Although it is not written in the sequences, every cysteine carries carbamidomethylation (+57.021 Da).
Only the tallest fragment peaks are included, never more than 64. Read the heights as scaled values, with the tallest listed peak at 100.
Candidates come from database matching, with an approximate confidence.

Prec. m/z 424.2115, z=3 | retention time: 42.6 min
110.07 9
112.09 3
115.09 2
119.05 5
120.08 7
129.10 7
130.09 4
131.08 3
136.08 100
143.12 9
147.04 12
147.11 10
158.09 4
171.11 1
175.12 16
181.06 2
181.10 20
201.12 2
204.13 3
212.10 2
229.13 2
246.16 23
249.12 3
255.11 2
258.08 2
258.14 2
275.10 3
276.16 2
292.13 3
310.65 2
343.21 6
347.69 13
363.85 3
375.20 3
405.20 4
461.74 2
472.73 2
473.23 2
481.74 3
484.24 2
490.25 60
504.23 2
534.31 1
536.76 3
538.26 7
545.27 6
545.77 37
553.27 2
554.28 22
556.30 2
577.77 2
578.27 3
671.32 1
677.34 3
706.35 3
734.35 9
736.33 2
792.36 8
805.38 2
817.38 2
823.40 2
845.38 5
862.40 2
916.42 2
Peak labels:
  175.12 y1 +R
  246.16 y2 +A
  375.20 y3 +E
  538.26 y4 +Y
  347.69 y5²⁺ +R
  405.20 y6²⁺ +D
  461.74 y7²⁺ +L
  490.25 y8²⁺ +G
  554.28 y9²⁺ +Q
  292.13 b2 +YQ
  158.09 y1-NH3
  229.13 y2-NH3
  677.34 y5-NH3
  792.36 y6-NH3
  481.74 y8-NH3²⁺
  545.27 y9-H2O²⁺
  545.77 y9-NH3²⁺
  275.10 b2-NH3
  504.23 b8-H2O²⁺
  143.12 int. GL-CO
  171.11 int. GL
  112.09 imm(R-NH3)
  136.08 imm(Y)
Proposed peptide: YQGLDRYEAR [almost certain, 99%]
Modified residues: none | Cleavages seen: 9 of 9 | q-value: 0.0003 | Protein: Valine--tRNA ligase (valS, A0A857DKL6) | Protein positions: 313-322

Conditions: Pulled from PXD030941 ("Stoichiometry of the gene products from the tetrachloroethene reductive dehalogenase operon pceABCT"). The sample derives from Dehalobacter restrictus. The protein sample was treated with trypsin for digestion. Mass spectrometer: Orbitrap Exploris 480. Fragmentation method: HCD.